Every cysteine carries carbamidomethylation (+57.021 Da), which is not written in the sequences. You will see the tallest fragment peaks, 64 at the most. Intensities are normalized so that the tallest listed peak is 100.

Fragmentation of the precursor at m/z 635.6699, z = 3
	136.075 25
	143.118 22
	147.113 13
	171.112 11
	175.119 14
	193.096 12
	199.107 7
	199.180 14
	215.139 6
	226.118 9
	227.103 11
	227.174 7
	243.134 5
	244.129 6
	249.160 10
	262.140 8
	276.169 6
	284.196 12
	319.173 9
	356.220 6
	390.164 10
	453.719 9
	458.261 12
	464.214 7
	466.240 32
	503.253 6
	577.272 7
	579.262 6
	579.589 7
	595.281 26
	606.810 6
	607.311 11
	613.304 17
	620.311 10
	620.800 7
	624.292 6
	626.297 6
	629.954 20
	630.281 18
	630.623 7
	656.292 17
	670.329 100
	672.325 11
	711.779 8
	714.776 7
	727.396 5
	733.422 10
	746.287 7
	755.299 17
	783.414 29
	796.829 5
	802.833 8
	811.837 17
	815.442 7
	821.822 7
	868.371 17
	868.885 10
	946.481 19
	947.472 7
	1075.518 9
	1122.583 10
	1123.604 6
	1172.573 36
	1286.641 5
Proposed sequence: FKDTKLPEYLGFFSGR
Match probability: 0.99
Bond coverage: 10 of 15
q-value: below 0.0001
Organism: Bacillus atrophaeus
Precursor neutral mass: 1903.988 Da
Stretches of unproven order: F1-K2, D3-L6, S14-G15
Matched peaks: Imm-Y 136.075; y1 175.119; b2 276.169; y3 319.173; int(PEY) 390.164; int(DTKL) 458.261; y4 466.240; y5 613.304; y6 670.329; b6 733.422; y7 783.414; y8 946.481; y9 1075.518; b9 1122.583; y10 1172.573

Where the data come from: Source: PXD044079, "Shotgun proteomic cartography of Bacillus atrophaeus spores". The sample comes from Bacillus atrophaeus ATCC 9372. The proteins underwent trypsin digestion. What were the spectra measured on? Q Exactive HF.